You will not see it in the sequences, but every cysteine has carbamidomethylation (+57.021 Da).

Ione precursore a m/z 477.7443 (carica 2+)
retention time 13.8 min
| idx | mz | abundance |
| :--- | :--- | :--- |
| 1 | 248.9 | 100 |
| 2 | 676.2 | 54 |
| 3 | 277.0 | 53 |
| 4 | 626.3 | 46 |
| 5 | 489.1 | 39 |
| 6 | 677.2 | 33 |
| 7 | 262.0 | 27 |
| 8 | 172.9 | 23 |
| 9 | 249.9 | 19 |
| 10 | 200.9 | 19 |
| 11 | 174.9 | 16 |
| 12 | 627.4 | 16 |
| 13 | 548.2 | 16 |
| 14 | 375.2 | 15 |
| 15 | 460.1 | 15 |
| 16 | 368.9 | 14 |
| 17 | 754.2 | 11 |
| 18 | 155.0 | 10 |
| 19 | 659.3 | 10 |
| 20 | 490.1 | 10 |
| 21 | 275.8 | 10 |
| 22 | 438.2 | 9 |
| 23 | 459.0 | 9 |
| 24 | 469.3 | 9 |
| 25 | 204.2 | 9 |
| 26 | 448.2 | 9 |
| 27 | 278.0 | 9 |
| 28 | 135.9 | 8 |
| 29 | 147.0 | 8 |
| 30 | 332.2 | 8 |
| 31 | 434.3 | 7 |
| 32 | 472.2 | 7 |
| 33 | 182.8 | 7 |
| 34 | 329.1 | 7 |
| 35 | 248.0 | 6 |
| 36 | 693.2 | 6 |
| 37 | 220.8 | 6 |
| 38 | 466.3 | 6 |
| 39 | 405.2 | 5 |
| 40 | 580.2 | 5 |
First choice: AEQHNISR
Match confidence: 0.99
PTMs: none; Formula: C38H63N15O14; Error: +6.4 ppm; Cleavages seen: 6 of 7; Protein: ECA polysaccharide chain length modulation protein (wzzE, P0AG01); Location: 234-241; Precursor neutral mass: 953.474 Da; Specificity: one end was not made by the enzyme
Matched peaks: 172.9 -> a2, 174.9 -> y1, 182.8 -> b2-H2O, 200.9 -> b2, 262.0 -> y2, 329.1 -> b3, 375.2 -> y3, 466.3 -> b4, 472.2 -> y4-NH3, 489.1 -> y4, 490.1 -> y4+i, 580.2 -> b5, 626.3 -> y5, 627.4 -> y5+i, 676.2 -> b6-NH3, 693.2 -> b6, 754.2 -> y6

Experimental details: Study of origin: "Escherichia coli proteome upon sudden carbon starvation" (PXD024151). organism=Escherichia coli. Experimental condition: material: cells. The protease here was trypsin. Measured on LTQ Orbitrap Elite (CID). The fragment scans are low resolution (about ±0.5 m/z).